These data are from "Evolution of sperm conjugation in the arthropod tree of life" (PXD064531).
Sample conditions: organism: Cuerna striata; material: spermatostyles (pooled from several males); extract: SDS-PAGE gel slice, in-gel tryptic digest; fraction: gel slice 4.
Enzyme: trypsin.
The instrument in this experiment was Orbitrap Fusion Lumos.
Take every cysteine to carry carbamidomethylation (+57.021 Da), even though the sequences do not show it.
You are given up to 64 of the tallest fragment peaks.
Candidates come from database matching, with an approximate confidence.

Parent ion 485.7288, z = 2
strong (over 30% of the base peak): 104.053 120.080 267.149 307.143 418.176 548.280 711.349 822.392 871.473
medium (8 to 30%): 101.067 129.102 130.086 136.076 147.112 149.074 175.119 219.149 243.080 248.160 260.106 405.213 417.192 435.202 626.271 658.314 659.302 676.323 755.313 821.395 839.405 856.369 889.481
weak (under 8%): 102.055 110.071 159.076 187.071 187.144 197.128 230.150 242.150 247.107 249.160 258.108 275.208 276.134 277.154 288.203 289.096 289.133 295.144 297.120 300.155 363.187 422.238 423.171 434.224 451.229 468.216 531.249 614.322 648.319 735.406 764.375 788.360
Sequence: MQYIQCK - 99%
Elemental formula: C41H67N11O12S2
Monoisotopic mass: 969.4412 Da
Precursor mass error: +1.9 ppm
Intensity explained: 41%
Backbone bonds with an ion: 6 of 6
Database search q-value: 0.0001
Source protein: Amino acid transporter transmembrane domain-containing protein (g.14175, A0A1B6FX36)
Order taken from the database: none
Fragment annotation:
711.349: y5
104.053: Imm-M
307.143: y2
548.280: y4
418.176: y3-NH3
129.102: y1-H2O
260.106: b2
417.192: y3-H2O
147.112: y1
435.202: y3
243.080: b2-NH3
405.213: internal-QYI
136.076: Imm-Y
839.405: y6
130.086: y1-NH3
289.133: y2-H2O
423.171: b3